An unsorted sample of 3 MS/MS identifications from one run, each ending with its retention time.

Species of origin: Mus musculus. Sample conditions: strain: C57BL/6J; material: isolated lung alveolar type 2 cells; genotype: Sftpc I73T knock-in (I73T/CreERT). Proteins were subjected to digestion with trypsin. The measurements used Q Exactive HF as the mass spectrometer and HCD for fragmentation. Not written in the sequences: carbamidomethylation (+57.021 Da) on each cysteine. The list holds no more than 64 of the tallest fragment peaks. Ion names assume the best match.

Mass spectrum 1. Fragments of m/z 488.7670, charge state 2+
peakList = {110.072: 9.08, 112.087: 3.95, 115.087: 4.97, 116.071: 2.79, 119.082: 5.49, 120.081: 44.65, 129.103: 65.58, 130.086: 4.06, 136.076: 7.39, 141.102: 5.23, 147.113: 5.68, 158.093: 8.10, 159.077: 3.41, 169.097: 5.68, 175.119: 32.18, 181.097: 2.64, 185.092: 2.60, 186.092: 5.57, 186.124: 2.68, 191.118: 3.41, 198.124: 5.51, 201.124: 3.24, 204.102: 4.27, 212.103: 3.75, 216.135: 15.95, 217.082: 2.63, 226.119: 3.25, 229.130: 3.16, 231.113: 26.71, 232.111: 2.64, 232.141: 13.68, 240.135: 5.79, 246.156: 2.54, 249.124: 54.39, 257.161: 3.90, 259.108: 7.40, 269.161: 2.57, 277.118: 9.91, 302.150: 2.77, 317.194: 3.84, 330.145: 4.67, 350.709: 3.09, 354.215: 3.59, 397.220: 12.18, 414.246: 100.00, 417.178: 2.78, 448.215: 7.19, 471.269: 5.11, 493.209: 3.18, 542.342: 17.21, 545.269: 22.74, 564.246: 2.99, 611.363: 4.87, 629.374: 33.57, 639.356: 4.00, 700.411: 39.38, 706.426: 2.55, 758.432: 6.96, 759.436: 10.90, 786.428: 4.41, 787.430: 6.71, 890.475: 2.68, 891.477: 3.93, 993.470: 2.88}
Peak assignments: y1 = 175.119 | y2 = 246.156 | y3 = 317.194 | y4 = 414.246 | y5 = 542.342 | y6 = 629.374 | y7 = 700.411 | y7++ = 350.709 | b2 = 277.118 | y1-NH3 = 158.093 | y2-NH3 = 229.130 | y4-NH3 = 397.220 | y6-H2O = 611.363 | b2-H2O = 259.108 | b3-H2O = 330.145 | b4-H2O = 417.178 | b5-H2O = 545.269 | a2 = 249.124 | PA-CO internal = 141.102 | AS internal = 159.077 | PA internal = 169.097 | SK-H2O internal = 198.124 | SK internal = 216.135 | PAA internal = 240.135 | R-NH3 immonium = 112.087 | F immonium = 120.081
Hits:
  EFASKPAAR: 99%
Eluted at 46.3 min

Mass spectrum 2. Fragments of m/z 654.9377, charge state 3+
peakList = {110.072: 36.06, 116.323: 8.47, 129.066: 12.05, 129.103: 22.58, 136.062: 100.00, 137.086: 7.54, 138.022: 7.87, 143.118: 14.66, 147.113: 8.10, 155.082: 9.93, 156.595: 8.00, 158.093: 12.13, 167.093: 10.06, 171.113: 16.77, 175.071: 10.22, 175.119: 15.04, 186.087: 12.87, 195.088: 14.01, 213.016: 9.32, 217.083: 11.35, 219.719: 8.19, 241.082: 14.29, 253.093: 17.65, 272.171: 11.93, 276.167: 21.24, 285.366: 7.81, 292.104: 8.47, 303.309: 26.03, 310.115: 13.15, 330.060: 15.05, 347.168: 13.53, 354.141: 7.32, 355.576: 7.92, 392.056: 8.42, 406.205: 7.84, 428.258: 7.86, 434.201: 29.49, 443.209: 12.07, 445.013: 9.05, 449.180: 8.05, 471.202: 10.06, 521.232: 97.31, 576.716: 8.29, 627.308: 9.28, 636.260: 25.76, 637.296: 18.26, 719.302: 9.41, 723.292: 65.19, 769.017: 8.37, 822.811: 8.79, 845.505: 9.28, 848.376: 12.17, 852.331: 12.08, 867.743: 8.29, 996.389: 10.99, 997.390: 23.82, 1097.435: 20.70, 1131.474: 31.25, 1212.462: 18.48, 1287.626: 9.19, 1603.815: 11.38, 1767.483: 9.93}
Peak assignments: y3 = 347.168 | y4 = 434.201 | y5 = 521.232 | y6 = 636.260 | y7 = 723.292 | y8 = 852.331 | y10 = 996.389 | y11 = 1097.435 | y12 = 1212.462 | b2 = 171.113 | a2 = 143.118 | GHD internal = 310.115 | HDT internal = 354.141 | H immonium = 110.072
Hits:
  LGQEEGHDTGSESDSSGRD: 99%
Eluted at 9.1 min

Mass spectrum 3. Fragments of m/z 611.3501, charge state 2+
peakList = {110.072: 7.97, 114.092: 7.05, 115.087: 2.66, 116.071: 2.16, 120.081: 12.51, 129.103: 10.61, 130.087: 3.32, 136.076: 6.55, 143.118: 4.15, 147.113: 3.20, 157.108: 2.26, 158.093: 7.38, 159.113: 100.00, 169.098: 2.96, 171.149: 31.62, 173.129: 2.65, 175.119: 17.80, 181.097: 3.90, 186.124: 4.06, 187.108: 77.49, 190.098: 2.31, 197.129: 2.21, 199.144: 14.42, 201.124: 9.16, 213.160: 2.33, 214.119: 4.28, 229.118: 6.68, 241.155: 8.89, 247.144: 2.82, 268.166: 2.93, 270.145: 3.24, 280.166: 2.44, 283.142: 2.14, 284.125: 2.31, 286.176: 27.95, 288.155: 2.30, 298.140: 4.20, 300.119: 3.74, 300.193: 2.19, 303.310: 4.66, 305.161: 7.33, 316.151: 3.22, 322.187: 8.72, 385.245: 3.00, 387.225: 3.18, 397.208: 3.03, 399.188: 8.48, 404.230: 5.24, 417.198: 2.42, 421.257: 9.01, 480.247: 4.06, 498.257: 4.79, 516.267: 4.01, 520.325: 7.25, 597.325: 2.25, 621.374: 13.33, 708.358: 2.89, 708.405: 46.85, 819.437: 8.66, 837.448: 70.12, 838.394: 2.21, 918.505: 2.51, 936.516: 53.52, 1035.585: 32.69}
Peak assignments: y1 = 175.119 | y2 = 322.187 | y3 = 421.257 | y4 = 520.325 | y5 = 621.374 | y6 = 708.405 | y7 = 837.448 | y8 = 936.516 | y9 = 1035.585 | b2 = 187.108 | b3 = 286.176 | b4 = 385.245 | y1-H2O = 157.108 | y1-NH3 = 158.093 | y2-NH3 = 305.161 | y3-NH3 = 404.230 | y7-H2O = 819.437 | y8-H2O = 918.505 | b2-H2O = 169.098 | b3-H2O = 268.166 | a2 = 159.113 | VV-CO internal = 171.149 | TV-CO internal = 173.129 | VV internal = 199.144 | TV internal = 201.124 | VE internal = 229.118 | VF internal = 247.144 | STV-H2O internal = 270.145 | STV internal = 288.155 | VES-H2O internal = 298.140 | TVV internal = 300.193 | VES internal = 316.151 | STVV internal = 387.225 | VEST internal = 417.198 | F immonium = 120.081
Hits:
  SVVVESTVVFR: 99%
Eluted at 80.2 min